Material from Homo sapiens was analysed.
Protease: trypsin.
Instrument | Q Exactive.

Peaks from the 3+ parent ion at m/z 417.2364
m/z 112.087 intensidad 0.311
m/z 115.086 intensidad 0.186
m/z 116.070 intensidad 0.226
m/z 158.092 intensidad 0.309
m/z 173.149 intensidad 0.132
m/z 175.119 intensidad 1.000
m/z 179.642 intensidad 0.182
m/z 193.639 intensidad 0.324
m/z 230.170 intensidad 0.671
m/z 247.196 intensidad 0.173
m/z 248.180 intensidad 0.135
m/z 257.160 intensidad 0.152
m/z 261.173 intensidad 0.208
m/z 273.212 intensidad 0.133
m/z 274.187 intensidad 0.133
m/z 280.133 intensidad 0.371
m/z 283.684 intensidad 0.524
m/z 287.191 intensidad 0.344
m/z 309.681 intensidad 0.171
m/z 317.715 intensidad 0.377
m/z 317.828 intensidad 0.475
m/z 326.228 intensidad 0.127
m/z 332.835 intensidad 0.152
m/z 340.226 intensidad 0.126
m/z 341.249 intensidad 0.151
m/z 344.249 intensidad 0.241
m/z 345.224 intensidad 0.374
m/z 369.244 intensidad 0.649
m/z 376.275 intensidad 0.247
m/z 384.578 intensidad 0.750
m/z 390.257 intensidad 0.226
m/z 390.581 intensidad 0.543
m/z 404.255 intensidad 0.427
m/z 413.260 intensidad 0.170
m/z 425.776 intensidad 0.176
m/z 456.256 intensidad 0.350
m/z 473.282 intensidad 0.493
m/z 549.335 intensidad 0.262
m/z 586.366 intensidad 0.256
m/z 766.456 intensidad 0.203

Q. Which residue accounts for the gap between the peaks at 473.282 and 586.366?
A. They sit 113.084 apart, and that matches leucine or isoleucine (L/I) (residue mass 113.084).

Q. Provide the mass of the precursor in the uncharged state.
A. In daltons, 1248.687, from (m/z − 1.00728) × 3.

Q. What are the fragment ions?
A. 175.119: y(1); 274.187: y(2); 345.224: y(3); 473.282: y(4); 586.366: y(5); 193.639: b(1)^2; 158.092: y(1)-17; 257.160: y(2)-17; 456.256: y(4)-17; 766.456: y(7)-98; 283.684: b(3)-98^2; 340.226: b(4)-98^2; 404.255: b(5)-98^2; 384.578: p-98^3; 112.087: immonium R-17; 230.170: whole tag

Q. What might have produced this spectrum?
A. [+229.1629]-RPT[+79.9663]LQAVR
Estimated confidence: 99%
Lower-ranked matches: none found

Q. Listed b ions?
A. b1.